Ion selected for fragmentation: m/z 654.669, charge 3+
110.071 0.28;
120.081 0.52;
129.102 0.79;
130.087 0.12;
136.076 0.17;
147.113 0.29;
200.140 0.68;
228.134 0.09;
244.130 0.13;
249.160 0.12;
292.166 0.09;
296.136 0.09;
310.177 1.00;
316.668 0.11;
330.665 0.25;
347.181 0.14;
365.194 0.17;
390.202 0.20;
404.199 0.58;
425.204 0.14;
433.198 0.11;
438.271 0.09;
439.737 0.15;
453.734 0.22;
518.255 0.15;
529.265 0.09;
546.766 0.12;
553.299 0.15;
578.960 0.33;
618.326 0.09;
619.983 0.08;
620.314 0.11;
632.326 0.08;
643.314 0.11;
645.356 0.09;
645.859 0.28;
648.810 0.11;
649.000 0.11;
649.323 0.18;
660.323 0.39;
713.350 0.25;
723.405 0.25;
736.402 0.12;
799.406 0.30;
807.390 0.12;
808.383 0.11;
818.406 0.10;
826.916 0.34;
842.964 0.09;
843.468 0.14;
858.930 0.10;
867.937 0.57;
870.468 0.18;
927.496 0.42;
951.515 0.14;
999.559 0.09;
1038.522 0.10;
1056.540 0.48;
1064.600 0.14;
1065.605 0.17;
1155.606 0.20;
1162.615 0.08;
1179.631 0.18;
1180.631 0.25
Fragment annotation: y1 (147.11), y2 (310.18), y3 (425.20), y4 (553.30), y6 (723.41), y7 (870.47), y8 (927.50), y9 (1056.54), y10 (1155.61), y14 2+ (799.41), y15 2+ (867.94), y15 3+ (578.96), b2 (228.13), b3 (365.19), b6 (660.32), b6 2+ (330.67), b7 (807.39), b7 2+ (404.20), b8 2+ (453.73), b9 2+ (518.26), b10 2+ (546.77), b12 2+ (648.81), b15 2+ (826.92), y1-H2O (129.10), y1-NH3 (130.09), y2-H2O (292.17), y9-H2O (1038.52), y15-H2O 2+ (858.93), b3-H2O (347.18), b15-NH3 2+ (818.41), a2 (200.14), a6 (632.33), internal KD (244.13), internal HGT (296.14), internal HGTH (433.20), H immonium (110.07), F immonium (120.08), Y immonium (136.08)
Top hit: NIHGTHFVEGFGIKDYK (99%)
Modified residues: none | Matched intensity: 74% | Protein match: Type-2 serine--tRNA ligase (serS, O30520) | Protein positions: 446-462 | Species: Methanococcus maripaludis | Measured neutral mass: 1960.985 Da | Residues whose order the peaks leave open: N1-I2, G4-H6

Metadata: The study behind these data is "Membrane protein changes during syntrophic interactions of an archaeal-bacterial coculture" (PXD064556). Species listed for the study: Nitratidesulfovibrio vulgaris str. Hildenborough and Methanococcus maripaludis S2. The sample: treatment: monoculture; material: whole cells; medium: CCMA medium, anaerobic, 37 °C; time: stationary phase. For digestion, trypsin was used. Precursors were fragmented using HCD; instrument: Orbitrap Exploris 480.